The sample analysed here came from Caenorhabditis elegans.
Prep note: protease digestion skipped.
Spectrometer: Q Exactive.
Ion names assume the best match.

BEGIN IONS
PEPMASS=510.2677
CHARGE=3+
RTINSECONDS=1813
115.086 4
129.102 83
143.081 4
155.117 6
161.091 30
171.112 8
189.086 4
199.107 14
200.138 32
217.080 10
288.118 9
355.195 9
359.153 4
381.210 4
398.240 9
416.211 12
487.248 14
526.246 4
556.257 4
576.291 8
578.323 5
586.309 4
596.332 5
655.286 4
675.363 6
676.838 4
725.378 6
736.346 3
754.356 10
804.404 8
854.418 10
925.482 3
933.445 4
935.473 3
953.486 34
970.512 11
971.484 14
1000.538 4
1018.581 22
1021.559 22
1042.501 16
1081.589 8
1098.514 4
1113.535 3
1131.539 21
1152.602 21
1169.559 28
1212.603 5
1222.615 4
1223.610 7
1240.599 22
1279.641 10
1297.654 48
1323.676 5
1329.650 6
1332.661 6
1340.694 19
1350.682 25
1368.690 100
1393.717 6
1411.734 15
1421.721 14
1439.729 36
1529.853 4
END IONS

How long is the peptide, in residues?
The peptide is 15 residues long.

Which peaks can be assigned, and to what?
y2	161.091
y6	576.291
y7	675.363
y8	804.404
y9	933.445
y11	1131.539
y13	1329.650
b2	200.138
b4	398.240
b6	596.332
b7	725.378
b8	854.418
b9	953.486
b10	1081.589
b12	1297.654
b13	1368.690
b14	1439.729
y2-H2O	143.081
y11-H2O	1113.535
b4-NH3	381.210
b6-H2O	578.323
b9-H2O	935.473
b12-H2O	1279.641
b13-H2O	1350.682
b14-H2O	1421.721
a13	1340.694
a14	1411.734
int PT-CO	171.112
int SE-CO	189.086
int PT	199.107
int SE	217.080
int SEA	288.118
int SEAA	359.153
int KSEA	416.211
int PTPTE	526.246
int PTEEV	556.257
int PTPTEE	655.286

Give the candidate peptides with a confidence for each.
AKPTPTEEVKSEAAA, probability 0.98

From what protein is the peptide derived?
PERMeable eggshell (perm-4, O44144), residues 18 to 32.

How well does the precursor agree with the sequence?
Calculated m/z: 510.2666; error: +2.1 ppm.

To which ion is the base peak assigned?
m/z 1368.690 is labelled b13, which refers to the first 13 residues (AKPTPTEEVKSEA), charge 1+.

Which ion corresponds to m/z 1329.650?
m/z 1329.650 corresponds to y13, i.e. the last 13 residues (PTPTEEVKSEAAA), charge 1+.